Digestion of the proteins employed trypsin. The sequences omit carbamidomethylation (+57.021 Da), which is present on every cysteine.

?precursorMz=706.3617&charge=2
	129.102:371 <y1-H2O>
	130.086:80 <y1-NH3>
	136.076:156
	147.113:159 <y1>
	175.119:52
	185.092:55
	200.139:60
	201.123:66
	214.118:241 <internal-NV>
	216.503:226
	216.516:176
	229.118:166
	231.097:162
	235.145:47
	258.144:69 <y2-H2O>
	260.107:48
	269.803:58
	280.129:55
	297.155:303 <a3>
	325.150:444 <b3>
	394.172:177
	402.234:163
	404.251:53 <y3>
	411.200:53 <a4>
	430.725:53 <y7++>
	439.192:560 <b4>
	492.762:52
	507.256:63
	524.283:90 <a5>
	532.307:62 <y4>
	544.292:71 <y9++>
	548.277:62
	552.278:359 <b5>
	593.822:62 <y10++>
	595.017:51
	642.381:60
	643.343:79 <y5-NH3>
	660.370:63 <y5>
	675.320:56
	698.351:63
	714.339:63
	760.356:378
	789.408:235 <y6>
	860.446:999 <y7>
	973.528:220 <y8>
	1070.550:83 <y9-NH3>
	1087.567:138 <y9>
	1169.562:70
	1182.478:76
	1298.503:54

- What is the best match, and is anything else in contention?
  (pyro)-QNVNIAEQQKEK
Probability correct: 0.99

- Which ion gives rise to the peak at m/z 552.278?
  That's b5 at m/z 552.278, in other words the first 5 residues (QNVNI), charge 1+.